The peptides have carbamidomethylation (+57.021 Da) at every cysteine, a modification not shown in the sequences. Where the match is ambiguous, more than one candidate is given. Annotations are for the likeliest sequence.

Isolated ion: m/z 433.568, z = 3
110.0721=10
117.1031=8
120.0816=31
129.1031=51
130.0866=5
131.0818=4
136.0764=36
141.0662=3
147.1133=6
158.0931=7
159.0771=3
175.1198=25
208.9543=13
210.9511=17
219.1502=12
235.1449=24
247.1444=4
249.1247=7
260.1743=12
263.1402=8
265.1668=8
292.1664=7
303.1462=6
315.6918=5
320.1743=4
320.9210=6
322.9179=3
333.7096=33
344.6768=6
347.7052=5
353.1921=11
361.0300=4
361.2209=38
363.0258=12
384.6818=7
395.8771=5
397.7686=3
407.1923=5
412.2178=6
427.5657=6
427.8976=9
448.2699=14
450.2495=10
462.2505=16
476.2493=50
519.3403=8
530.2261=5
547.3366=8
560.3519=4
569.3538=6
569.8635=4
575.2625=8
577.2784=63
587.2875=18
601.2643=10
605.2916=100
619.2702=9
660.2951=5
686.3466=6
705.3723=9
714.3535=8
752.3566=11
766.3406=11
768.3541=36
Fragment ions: 120.0816: immonium F | 136.0764: immonium Y | 158.0931: y1-NH3 | 175.1198: y1 | 219.1502: internal VF-CO | 247.1444: internal VF | 265.1668: b4-H2O^2+ | 303.1462: y5^2+ | 320.1743: b2 | 347.7052: b5^2+ | 361.2209: y3 | 427.5657: precursor-H2O^3+ | 427.8976: precursor-NH3^3+ | 448.2699: b3 | 476.2493: y4 | 519.3403: a4 | 547.3366: b4 | 587.2875: y5-H2O | 605.2916: y5 | 752.3566: y6
Matches:
1. YRKVFEDSVR, confident, 99%
PTMs: none; Molecular formula: C58H91N17O17; Monoisotopic mass: 1297.6779 Da; Matched intensity: 45%; Protein match: Inositol polyphosphate 5-phosphatase OCRL (OCRL, Q01968); Protein positions: 543-552; Species: Homo sapiens

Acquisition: Material from Homo sapiens was analysed. The digestion used trypsin. The data were collected using HCD fragmentation.